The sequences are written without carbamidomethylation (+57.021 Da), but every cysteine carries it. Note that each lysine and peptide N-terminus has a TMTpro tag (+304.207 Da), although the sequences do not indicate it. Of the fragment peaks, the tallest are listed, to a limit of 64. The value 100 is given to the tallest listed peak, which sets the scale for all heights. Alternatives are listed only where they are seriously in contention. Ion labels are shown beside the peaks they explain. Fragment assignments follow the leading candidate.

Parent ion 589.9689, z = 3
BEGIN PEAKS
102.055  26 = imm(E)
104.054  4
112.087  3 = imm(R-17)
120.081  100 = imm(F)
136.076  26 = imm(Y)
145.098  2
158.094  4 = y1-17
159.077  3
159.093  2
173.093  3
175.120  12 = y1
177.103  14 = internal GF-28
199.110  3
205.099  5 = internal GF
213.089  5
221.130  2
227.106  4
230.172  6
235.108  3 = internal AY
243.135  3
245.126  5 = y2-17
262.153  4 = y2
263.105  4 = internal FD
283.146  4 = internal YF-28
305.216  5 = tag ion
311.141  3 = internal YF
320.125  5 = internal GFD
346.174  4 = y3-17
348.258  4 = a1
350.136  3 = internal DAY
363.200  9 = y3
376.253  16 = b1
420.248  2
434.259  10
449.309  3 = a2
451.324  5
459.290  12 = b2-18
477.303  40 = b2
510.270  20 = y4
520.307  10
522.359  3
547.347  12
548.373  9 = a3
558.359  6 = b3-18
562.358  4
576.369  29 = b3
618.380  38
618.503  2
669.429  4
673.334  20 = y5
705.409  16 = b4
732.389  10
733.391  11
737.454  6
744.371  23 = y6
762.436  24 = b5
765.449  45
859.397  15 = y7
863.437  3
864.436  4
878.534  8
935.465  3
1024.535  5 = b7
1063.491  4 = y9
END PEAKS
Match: ATVEGFDAYFTSR, firm
Modifications: only the fixed ones | Chemical formula: C74[13C]7H119N17[15N]2O25 | Precursor error: +2.7 ppm | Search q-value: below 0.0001 | Protein match: Metabotropic glutamate receptor 7 (Grm7, Q68ED2) | Position in protein: 341-353 | Organism: Mus musculus | Observed mass: 1766.885 Da | Order not fixed by the main ion series: none

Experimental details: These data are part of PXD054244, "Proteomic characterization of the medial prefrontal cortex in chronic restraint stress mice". Organism of origin: Mus musculus. Sample conditions: material: medial prefrontal cortex. The proteins underwent trypsin digestion. The spectra were recorded on Orbitrap Fusion Lumos.